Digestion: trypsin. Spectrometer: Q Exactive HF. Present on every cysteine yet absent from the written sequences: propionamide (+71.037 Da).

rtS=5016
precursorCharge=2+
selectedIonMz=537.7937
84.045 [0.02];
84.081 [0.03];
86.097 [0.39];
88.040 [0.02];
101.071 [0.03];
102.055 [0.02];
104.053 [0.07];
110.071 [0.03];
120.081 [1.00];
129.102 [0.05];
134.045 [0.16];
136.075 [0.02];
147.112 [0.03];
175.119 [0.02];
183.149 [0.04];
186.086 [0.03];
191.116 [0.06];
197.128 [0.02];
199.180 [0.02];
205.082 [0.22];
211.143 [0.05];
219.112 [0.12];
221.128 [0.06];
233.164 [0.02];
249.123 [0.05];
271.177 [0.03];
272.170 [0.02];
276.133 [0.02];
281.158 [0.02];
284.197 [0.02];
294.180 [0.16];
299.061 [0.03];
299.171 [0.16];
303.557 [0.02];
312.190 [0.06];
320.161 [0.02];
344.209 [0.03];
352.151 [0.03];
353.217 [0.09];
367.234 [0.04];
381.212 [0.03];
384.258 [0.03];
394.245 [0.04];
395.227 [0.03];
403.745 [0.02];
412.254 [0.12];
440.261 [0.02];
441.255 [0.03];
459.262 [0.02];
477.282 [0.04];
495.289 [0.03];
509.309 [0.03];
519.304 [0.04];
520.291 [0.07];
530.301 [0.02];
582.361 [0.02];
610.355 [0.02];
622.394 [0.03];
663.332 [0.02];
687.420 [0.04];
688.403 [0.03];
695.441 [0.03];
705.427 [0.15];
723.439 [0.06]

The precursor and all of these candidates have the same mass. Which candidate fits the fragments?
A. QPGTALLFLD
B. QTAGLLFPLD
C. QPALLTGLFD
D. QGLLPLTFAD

QGLLPLTFAD, candidate D. Matched b and y ion counts: 1 for A, 1 for B, 1 for C and 10 for D.

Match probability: 99%
Annotated peaks:
m/z 84.05: Imm-Q-NH3
m/z 86.10: Imm-L/I
m/z 88.04: Imm-D
m/z 101.07: a1
m/z 120.08: Imm-F
m/z 134.05: y1
m/z 183.15: int(LP-CO)
m/z 186.09: b2
m/z 191.12: int(FA-CO)
m/z 205.08: y2
m/z 211.14: int(LP)
m/z 219.11: int(FA)
m/z 221.13: int(TF-CO)
m/z 249.12: int(TF)
m/z 271.18: a3
m/z 281.16: b3-H2O
m/z 284.20: int(GLL)
m/z 294.18: int(PLT-H2O)
m/z 299.17: b3
m/z 312.19: int(PLT)
m/z 320.16: int(TFA)
m/z 352.15: y3
m/z 384.26: a4
m/z 394.25: b4-H2O
m/z 395.23: b4-NH3
m/z 412.25: b4
m/z 459.26: int(PLTF)
m/z 509.31: b5
m/z 530.30: int(PLTFA)
m/z 622.39: b6
m/z 663.33: y6
m/z 695.44: a7
m/z 705.43: b7-H2O
m/z 723.44: b7